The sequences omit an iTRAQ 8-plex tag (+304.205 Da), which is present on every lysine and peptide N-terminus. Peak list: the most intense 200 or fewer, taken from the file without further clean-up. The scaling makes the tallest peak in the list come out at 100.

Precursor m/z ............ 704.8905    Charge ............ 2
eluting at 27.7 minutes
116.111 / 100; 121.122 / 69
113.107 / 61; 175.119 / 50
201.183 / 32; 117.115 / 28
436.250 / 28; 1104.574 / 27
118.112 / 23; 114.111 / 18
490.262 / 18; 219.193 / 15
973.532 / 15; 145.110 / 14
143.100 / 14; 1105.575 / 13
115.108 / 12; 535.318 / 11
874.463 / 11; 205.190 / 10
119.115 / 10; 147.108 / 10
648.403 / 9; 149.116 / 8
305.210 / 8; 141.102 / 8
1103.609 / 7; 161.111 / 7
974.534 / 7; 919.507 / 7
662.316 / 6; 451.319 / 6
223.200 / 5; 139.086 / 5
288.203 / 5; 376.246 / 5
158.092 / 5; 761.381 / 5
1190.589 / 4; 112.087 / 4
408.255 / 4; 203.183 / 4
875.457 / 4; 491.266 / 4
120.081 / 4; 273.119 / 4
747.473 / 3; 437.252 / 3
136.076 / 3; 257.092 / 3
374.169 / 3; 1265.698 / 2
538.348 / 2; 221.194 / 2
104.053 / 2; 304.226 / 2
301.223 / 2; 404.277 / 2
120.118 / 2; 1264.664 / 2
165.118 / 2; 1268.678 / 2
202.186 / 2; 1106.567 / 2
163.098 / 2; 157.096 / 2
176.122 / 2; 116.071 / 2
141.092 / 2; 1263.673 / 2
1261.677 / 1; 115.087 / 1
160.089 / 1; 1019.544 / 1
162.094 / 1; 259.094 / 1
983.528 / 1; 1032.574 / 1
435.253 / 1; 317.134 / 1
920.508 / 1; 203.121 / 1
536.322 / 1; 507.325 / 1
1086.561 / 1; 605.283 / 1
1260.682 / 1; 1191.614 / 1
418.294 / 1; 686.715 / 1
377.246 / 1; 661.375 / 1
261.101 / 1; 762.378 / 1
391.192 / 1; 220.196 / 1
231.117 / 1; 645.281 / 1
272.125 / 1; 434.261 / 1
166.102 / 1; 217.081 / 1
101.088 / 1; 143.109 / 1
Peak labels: y1 +R = 175.12; y3 +TD = 391.19; y4 +V = 490.26; y5 +D = 605.28; y6 +G = 662.32; y7 +V = 761.38; y8 +L = 874.46; y9 +V = 973.53; b1 +M = 436.25; b2 +V = 535.32; b3 +L = 648.40; b4 +V = 747.47; b6 +GD = 919.51; y1-NH3 = 158.09; y2-NH3 = 273.12; y3-NH3 = 374.17; y6-NH3 = 645.28; a1 = 408.26; a2 = 507.33; internal-VG = 157.10; internal-TD = 217.08; internal-VGD = 272.13; Imm-M = 104.05; Imm-R-NH3 = 112.09; intact tag = 305.21; reporter = 113.11; reporter = 114.11; reporter = 115.11; reporter = 116.11; reporter = 117.12; reporter = 118.11; reporter = 119.12; reporter = 120.12; reporter = 121.12; y1 13C = 176.12; b1 13C = 437.25; y4 13C = 491.27; b2 13C = 536.32; y7 13C = 762.38; b6 13C = 920.51; y9 13C = 974.53
Best hit: MVLVGDVTDR [0.99]
Modifications: only the fixed ones; Formula: C53[13C]7H105N16[15N]O19S; Monoisotopic mass: 1407.7699 Da; Mass error: -2.4 ppm; Intensity explained: 67%; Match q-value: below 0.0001; Residues whose order the peaks leave open: T8-D9

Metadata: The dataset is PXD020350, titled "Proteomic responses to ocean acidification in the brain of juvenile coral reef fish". Derived from Acanthochromis polyacanthus. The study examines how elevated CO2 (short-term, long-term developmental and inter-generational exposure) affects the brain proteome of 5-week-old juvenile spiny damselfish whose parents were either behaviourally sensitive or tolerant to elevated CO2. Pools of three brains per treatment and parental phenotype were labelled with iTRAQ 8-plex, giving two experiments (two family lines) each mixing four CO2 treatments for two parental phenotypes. Experimental condition: material: whole brain; time: juvenile, 5 weeks old; extract: protein, tryptic peptides, SCX fractionated; mixed channels: control and elevated CO2 (short-term, long-term, inter-generational) for sensitive and tolerant parental phenotypes. The digestion used trypsin. Analysis was carried out on Q Exactive HF.